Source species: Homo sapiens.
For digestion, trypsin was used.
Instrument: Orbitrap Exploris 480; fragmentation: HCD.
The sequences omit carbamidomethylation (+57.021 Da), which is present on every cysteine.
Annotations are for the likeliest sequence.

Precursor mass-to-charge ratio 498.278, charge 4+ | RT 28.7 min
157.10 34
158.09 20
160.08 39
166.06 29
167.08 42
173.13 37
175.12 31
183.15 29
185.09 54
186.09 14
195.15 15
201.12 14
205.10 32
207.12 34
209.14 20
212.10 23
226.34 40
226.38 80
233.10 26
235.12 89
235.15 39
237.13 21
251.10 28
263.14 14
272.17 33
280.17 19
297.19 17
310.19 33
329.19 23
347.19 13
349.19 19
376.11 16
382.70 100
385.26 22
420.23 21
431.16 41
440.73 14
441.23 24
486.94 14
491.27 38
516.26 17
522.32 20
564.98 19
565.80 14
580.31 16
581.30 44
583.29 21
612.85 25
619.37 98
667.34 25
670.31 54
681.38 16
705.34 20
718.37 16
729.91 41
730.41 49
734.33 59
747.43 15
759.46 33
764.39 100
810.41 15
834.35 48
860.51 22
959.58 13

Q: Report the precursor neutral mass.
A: 1989.083 Da, calculated as (m/z − 1.00728) × 4.

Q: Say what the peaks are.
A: [(175.12, "y1 +R"), (272.17, "y2 +P"), (385.26, "y3 +L"), (522.32, "y4 +H"), (619.37, "y5 +P"), (310.19, "y5++"), (207.12, "y5+++"), (747.43, "y6 +Q"), (860.51, "y7 +L"), (959.58, "y8 +V"), (612.85, "y10++ +HQ"), (681.38, "y11++ +H"), (729.91, "y12++ +P"), (486.94, "y12+++"), (564.98, "y14+++ +PH"), (185.09, "b2 +PS"), (516.26, "b9++"), (565.80, "b10++ +V"), (158.09, "y1-NH3"), (730.41, "y6-NH3"), (167.08, "b2-H2O"), (280.17, "b3-H2O"), (157.10, "a2")]

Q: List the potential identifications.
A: PSLPHPHHQVLQPHLPR
How sure: 99%